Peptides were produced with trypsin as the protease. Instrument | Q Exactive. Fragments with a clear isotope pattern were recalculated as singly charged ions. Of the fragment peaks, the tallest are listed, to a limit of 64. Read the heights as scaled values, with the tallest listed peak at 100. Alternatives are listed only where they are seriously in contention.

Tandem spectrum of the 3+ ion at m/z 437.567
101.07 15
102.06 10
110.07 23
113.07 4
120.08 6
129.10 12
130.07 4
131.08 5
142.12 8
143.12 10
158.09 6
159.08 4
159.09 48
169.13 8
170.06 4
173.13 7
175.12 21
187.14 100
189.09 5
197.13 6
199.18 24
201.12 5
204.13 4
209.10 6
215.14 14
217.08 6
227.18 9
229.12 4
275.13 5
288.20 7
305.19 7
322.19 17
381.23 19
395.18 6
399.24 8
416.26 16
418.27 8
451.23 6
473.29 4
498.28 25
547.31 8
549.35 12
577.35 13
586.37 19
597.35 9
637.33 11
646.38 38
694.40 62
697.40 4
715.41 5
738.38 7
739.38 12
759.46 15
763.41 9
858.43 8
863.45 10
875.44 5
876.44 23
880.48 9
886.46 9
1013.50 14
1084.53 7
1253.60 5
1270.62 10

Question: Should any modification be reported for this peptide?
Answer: No, none to report.

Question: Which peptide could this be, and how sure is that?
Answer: TISEWPVSVHR [very high, 99%]

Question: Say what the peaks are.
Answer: 102.06 = imm(E); 110.07 = imm(H); 158.09 = y(1)-NH3; 159.09 = imm(W); 173.13 = int IS-CO; 175.12 = y(1); 187.14 = a(2); 189.09 = int SE-CO; 197.13 = b(2)-H2O; 201.12 = int IS; 215.14 = b(2); 217.08 = int SE; 498.28 = y(4); 597.35 = y(5); 694.40 = y(6); 863.45 = y(7)-NH3; 880.48 = y(7)

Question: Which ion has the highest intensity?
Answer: The m/z 187.14 peak is a(2), meaning the first 2 residues (TI), charge 1+, minus CO.